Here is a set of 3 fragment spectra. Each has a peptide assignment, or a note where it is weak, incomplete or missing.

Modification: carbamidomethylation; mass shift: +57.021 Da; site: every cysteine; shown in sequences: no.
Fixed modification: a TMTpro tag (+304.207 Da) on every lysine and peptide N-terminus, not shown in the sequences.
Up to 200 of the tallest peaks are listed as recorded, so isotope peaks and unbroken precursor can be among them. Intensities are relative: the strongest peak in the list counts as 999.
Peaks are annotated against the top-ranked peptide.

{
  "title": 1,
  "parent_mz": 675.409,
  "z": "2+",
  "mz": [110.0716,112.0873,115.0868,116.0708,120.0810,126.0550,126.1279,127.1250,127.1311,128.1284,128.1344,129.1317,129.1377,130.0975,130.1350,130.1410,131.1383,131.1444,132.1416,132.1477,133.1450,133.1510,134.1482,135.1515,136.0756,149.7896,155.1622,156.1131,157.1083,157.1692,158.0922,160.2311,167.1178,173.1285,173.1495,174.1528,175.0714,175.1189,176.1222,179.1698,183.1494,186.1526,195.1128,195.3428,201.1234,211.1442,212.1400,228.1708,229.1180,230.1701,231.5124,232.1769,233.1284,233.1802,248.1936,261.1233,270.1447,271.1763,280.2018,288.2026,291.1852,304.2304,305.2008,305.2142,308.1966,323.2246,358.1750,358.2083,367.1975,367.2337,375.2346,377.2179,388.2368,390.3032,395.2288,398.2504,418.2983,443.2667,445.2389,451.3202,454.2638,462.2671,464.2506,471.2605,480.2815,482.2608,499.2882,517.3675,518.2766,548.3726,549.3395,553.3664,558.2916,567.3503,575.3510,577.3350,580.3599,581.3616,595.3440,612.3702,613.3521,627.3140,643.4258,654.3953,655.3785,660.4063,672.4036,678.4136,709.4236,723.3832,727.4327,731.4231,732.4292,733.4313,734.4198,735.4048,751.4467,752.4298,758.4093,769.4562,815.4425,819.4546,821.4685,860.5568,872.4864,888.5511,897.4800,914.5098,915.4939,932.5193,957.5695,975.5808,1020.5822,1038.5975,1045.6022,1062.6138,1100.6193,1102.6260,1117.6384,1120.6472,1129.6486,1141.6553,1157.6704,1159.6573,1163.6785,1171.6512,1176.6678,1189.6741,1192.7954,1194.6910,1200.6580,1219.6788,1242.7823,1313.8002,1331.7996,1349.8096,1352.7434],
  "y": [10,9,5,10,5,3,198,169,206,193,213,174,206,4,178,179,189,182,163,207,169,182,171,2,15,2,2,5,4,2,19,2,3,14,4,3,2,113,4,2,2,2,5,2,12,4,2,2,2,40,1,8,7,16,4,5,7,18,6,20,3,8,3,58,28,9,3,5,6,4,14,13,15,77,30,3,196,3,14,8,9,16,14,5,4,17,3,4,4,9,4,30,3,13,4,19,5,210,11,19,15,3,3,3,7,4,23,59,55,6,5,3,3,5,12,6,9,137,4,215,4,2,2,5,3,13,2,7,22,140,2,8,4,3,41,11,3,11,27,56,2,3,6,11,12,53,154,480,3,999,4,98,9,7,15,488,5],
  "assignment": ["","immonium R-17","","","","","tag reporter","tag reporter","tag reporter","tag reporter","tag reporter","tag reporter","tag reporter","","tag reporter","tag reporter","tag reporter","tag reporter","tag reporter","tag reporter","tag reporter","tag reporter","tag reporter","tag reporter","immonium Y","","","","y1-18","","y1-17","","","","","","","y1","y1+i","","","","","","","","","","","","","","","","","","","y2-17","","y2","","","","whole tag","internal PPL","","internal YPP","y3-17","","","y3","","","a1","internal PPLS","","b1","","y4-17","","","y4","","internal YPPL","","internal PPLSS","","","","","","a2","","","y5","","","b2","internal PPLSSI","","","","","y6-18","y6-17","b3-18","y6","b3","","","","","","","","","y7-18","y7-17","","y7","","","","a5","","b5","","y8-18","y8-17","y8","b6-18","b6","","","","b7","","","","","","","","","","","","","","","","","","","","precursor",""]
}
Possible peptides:
1. LYPPLSSIR (secure)
Monoisotopic mass: 1348.8039 Da; Bond coverage: 8 of 8; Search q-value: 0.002

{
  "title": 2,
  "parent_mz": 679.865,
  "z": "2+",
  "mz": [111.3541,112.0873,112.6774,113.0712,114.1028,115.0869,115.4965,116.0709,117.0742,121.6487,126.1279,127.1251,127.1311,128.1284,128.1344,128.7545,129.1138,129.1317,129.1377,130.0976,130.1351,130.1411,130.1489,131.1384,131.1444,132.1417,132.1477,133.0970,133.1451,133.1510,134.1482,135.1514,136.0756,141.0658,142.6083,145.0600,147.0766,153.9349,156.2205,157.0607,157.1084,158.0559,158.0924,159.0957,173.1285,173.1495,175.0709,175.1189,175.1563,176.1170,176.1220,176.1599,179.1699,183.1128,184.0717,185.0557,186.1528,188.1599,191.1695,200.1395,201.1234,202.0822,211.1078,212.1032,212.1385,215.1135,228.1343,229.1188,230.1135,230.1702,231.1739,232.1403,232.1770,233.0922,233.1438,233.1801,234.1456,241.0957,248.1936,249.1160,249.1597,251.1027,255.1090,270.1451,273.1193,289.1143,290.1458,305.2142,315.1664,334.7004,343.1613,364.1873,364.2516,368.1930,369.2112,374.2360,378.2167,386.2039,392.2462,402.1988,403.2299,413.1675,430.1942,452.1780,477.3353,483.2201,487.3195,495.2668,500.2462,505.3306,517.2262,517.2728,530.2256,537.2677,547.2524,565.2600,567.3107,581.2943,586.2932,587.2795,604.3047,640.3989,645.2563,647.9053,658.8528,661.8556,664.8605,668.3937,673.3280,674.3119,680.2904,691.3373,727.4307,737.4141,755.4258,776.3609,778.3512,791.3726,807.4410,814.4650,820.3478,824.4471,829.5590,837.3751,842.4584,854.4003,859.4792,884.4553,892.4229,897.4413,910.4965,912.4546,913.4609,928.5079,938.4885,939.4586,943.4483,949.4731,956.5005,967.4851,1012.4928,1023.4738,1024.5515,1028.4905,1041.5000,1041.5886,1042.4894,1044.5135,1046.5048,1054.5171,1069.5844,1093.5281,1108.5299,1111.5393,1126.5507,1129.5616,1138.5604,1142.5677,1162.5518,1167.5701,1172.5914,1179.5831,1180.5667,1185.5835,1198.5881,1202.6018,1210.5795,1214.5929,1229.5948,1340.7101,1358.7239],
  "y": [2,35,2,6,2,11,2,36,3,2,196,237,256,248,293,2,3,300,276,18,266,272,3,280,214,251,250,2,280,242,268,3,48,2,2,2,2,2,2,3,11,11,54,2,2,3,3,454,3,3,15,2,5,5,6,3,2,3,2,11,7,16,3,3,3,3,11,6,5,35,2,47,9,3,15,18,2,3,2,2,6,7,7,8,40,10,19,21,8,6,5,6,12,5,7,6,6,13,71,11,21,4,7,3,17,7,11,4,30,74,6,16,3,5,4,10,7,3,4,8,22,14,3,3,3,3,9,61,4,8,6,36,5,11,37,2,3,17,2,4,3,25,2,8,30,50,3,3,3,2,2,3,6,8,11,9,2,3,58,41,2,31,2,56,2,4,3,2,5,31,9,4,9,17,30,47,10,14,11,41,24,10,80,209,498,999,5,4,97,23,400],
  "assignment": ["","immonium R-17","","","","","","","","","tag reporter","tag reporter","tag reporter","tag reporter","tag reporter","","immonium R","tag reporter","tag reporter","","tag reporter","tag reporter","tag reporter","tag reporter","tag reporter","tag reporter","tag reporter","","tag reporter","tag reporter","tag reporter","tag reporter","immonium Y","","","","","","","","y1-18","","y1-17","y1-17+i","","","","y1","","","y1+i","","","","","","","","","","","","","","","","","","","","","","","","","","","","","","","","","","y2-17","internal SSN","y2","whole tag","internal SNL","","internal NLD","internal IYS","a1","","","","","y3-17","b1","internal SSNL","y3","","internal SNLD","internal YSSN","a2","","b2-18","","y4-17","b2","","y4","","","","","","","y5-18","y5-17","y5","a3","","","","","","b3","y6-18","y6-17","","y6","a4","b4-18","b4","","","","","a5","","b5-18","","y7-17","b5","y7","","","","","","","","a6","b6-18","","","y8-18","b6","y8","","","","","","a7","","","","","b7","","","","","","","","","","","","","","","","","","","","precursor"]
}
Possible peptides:
1. SIYSSNLDR (secure)
Monoisotopic mass: 1357.7162 Da; Bond coverage: 8 of 8; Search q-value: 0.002

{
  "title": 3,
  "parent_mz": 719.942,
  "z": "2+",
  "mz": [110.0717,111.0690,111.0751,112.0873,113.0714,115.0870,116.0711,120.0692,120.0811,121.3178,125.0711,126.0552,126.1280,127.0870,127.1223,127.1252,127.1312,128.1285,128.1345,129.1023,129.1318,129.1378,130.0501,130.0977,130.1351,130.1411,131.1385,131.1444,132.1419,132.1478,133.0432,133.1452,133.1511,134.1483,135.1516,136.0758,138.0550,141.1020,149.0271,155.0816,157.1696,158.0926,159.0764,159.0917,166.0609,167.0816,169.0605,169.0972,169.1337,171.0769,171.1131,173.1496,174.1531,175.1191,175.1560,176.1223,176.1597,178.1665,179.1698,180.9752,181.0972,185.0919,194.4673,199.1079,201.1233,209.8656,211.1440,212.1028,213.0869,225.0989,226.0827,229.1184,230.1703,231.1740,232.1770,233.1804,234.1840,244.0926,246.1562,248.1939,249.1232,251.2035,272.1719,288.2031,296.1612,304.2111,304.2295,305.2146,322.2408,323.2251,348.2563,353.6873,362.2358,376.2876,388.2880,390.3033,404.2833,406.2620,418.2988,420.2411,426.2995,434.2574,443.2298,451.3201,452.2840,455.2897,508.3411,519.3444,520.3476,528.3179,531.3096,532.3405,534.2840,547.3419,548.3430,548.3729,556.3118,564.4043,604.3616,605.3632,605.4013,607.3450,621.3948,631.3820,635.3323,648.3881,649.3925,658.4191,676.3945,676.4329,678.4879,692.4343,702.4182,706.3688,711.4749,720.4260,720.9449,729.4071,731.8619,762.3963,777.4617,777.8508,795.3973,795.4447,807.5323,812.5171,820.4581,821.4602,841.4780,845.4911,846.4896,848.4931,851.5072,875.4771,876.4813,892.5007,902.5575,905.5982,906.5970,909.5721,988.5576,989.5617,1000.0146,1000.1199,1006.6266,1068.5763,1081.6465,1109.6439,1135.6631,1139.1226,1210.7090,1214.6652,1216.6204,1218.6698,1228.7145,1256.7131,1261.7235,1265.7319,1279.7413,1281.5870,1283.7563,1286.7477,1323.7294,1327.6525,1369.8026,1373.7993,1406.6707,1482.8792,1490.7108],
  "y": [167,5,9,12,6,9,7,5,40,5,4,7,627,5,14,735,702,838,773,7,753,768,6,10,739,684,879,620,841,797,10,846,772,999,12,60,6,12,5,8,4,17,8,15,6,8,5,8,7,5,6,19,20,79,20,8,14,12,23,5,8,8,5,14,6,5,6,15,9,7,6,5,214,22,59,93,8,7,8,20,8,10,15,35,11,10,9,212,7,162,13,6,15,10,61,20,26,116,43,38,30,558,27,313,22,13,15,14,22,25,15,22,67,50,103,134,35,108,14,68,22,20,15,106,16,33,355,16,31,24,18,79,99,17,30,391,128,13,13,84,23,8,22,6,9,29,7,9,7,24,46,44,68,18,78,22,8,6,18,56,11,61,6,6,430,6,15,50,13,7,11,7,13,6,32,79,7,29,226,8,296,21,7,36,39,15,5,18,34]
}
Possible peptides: no confident match

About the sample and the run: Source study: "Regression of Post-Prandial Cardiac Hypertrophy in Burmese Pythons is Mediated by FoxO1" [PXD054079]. The biological material was derived from Python bivittatus. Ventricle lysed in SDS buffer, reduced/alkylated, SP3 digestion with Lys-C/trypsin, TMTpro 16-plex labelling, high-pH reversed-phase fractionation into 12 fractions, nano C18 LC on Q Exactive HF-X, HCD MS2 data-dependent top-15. Cleaved with trypsin. Acquisition instrument: Q Exactive HF-X. Fragment peaks have been charge-reduced to 1+ wherever their charge could be determined.